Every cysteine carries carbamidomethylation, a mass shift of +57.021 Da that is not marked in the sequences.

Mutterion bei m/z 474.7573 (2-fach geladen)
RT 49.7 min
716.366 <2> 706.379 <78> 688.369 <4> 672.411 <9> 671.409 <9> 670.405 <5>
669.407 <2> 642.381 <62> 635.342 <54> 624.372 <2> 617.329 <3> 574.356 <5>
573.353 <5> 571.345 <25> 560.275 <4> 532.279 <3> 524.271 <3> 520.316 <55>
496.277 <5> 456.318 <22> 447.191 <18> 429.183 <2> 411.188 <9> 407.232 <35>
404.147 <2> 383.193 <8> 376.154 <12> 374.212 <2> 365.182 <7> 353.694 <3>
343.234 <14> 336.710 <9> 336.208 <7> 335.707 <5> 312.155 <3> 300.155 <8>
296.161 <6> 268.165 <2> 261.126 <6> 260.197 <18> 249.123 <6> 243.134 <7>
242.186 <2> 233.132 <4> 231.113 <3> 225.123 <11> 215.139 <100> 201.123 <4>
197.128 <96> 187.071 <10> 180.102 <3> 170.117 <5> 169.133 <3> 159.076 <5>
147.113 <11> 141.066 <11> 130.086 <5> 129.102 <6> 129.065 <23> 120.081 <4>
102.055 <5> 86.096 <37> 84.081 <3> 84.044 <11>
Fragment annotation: immonium E-H2O 84.044; immonium K-NH3 84.081; immonium L/I 86.096; a1+ 102.055; y1-H2O+ 129.102; y1-NH3+ 130.086; y1+ 147.113; int AD-CO 159.076; int AD 187.071; a2+ 215.139; b2-H2O+ 225.123; int IM(ox)-CO 233.132; y2-H2O+ 242.186; b2+ 243.134; y2+ 260.197; int IM(ox) 261.126; b3-H2O+ 296.161; int IAD 300.155; y3-CH4SO+ 343.234; y6++ 353.694; int IM(ox)L 374.212; int DIM(ox) 376.154; y3+ 407.232; b4-H2O+ 411.188; int ADIM(ox) 447.191; y4-CH4SO+ 456.318; y4+ 520.316; b5-H2O+ 524.271; y5-CH4SO+ 571.345; y5-H2O+ 617.329; y5+ 635.342; y6-CH4SO+ 642.381; y6-H2O+ 688.369; y6+ 706.379
Best candidate: EIADIM(ox)LK 0.99
Formula: C41H73N9O14S
Calculated monoisotopic mass: 947.4998 Da
Share of listed intensity explained: 72%
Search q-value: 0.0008
Precursor neutral mass: 947.500 Da
Residues whose order the peaks leave open: E1-I2

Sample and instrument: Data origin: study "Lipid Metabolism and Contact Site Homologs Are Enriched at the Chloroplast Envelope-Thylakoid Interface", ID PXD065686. The sample is from Lathyrus oleraceus. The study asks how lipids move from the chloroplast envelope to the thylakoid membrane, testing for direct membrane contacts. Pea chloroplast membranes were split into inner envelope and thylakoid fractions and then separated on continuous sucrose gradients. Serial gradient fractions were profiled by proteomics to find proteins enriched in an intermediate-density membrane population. Sample details: material: chloroplast membrane fraction; extract: sucrose gradient membrane fraction, in-gel tryptic digest. The proteins had been digested by trypsin. The instrument was Orbitrap Eclipse.